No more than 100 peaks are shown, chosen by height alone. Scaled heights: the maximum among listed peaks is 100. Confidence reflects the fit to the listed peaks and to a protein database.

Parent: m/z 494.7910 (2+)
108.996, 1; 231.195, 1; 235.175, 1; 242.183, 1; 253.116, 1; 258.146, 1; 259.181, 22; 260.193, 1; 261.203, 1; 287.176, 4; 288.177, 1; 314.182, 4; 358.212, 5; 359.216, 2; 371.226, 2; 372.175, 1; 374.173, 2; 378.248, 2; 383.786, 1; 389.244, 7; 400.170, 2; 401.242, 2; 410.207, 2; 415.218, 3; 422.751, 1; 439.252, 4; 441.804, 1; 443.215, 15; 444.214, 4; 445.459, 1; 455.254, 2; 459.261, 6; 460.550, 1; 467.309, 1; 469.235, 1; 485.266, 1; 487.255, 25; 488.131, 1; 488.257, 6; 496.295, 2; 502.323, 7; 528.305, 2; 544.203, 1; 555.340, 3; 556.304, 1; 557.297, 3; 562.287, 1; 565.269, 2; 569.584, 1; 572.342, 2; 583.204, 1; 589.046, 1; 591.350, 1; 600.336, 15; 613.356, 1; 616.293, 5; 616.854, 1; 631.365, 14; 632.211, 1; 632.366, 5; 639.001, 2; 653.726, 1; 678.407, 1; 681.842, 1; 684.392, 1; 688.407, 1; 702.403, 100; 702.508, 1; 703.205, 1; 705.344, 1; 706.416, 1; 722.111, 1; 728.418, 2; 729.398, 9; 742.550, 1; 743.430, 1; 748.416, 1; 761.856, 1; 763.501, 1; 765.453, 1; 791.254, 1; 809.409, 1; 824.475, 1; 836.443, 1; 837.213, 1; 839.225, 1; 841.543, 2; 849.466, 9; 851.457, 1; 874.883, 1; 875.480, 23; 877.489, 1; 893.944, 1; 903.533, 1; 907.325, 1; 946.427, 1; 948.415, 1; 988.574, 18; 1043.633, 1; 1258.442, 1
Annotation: 502.323 is y4; 631.365 is y5 +E; 702.403 is y6 +A; 849.466 is y7 +F; 287.176 is b2 +(+26)-LF; 358.212 is b3 +A; 487.255 is b4 +E; 600.336 is b5 +L; 371.226 is y3-18; 613.356 is y5-18; 684.392 is y6-18; 259.181 is a2; 459.261 is a4; 572.342 is a5; 988.574 is precursor; 372.175 is int(ELE); 443.215 is int(AELE); 288.177 is b2 13C; 359.216 is b3 13C; 444.214 is int(AELE) 13C; 488.257 is b4 13C; 632.366 is y5 13C
Rank 1: (+26)-LFAELEIK
Probability: 90%
Monoisotopic mass: 987.5641 Da
Mass error: +3.4 ppm
Taxon: Homo sapiens
Order not fixed by the main ion series: E6-K8

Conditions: Species in the dataset: Caenorhabditis elegans and Homo sapiens. The sample: strain: Flp-In T-REx 293 (HEK293-derived). Proteolysis: trypsin. Data were collected on timsTOF Pro.